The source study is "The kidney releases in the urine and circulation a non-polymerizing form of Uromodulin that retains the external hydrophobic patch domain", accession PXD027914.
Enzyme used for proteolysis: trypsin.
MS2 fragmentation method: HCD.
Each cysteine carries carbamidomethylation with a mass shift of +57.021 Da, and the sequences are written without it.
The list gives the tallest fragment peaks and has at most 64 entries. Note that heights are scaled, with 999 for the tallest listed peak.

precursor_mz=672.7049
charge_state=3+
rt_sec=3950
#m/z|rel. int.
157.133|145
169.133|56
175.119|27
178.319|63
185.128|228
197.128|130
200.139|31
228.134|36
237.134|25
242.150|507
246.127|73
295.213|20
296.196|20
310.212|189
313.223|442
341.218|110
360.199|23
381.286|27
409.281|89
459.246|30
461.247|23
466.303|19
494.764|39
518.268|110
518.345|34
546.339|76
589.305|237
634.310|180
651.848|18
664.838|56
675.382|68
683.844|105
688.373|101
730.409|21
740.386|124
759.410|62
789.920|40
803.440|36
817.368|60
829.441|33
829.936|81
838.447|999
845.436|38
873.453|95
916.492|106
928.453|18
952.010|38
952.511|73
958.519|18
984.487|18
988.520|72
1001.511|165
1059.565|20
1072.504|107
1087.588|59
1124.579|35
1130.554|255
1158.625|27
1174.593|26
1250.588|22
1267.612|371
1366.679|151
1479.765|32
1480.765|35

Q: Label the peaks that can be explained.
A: 175.12 -> y(1)+ | 360.20 -> y(3)+ | 461.25 -> y(4)+ | 518.27 -> y(5)+ | 589.31 -> y(6)+ | 688.37 -> y(7)+ | 759.41 -> y(8)+ | 873.45 -> y(9)+ | 1001.51 -> y(10)+ | 1130.55 -> y(11)+ | 1267.61 -> y(12)+ | 634.31 -> y(12)++ | 1366.68 -> y(13)+ | 683.84 -> y(13)++ | 1479.77 -> y(14)+ | 740.39 -> y(14)++ | 789.92 -> y(15)++ | 838.45 -> y(16)++ | 916.49 -> y(18)++ | 952.01 -> y(19)++ | 185.13 -> b(2)+ | 242.15 -> b(3)+ | 341.22 -> b(4)+ | 984.49 -> y(10)-NH3+ | 1250.59 -> y(12)-NH3+ | 829.44 -> y(16)-H2O++ | 829.94 -> y(16)-NH3++ | 157.13 -> a(2)+ | 313.22 -> a(4)+ | 169.13 -> VP-CO internal | 197.13 -> VP internal | 228.13 -> AGV internal | 237.13 -> VH internal | 296.20 -> VPV internal | 310.21 -> PVI internal | 409.28 -> VPVI internal | 546.34 -> PVIVH internal | 675.38 -> PVIVHE internal | 952.51 -> y(19)++ isotope | 1480.77 -> y(14)+ isotope

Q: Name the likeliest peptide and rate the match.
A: LAGVPVIVHEQNAVAGTANR
Chance of being right: 0.99
Runners-up: none

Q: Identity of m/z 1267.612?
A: m/z 1267.612 is due to y(12)+, that is, the last 12 residues (HEQNAVAGTANR), charge 1+.